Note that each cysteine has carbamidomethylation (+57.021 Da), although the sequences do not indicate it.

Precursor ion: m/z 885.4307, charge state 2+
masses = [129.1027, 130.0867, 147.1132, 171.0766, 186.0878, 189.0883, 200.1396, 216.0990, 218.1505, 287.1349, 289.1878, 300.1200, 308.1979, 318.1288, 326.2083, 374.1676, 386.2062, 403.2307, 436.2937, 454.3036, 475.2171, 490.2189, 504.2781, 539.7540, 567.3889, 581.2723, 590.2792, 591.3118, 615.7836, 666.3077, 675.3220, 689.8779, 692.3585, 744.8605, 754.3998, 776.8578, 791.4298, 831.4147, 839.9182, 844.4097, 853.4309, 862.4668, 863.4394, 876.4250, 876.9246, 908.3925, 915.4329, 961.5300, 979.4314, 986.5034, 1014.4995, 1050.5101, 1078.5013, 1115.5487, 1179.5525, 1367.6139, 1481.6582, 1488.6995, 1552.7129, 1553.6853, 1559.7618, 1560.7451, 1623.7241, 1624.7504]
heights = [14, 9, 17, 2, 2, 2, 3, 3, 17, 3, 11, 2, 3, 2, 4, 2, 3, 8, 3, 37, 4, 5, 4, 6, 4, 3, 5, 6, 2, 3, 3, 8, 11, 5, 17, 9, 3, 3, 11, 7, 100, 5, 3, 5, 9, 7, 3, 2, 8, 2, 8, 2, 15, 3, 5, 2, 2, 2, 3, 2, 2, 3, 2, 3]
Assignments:
129.1027,y1-H2O
130.0867,y1-NH3
147.1132,y1
171.0766,TS-H2O internal
186.0878,NA internal
189.0883,TS internal
200.1396,y2-H2O
216.0990,TN internal
218.1505,y2
287.1349,TNA internal
289.1878,y3
374.1676,STNA internal
386.2062,y4-NH3
403.2307,y4
490.2189,b8++
504.2781,y5
539.7540,b9++
581.2723,b10-H2O++
590.2792,b10++
591.3118,y6
689.8779,y13++
692.3585,y7
754.3998,y14++
776.8578,b14++
791.4298,y8
853.4309,parent-CH4SO++
862.4668,y9
876.4250,parent-H2O++
876.9246,parent-NH3++
908.3925,b7
915.4329,b8-CH4SO
961.5300,y10
979.4314,b8
1014.4995,b9-CH4SO
1050.5101,a9
1078.5013,b9
1115.5487,b10-CH4SO
1179.5525,b10
1481.6582,b13
1552.7129,b14
Putative IDs:
1. M[Oxidation]DENRFVAVTSTNAAK [almost certain, 99%]
Chemical formula: C73H120N22O27S | Bond coverage: 12 of 15 | Protein: Dihydropyrimidinase (DPYS, Q14117) | Taxon: Homo sapiens | Measured neutral mass: 1768.847 Da | Residues the ladder does not order: M1-D2, N4-F6

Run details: Organism of origin: Homo sapiens. Sample conditions: method: Q Exactive, LC-MS/MS. Protease for the digest: trypsin. MS/MS fragmentation: HCD.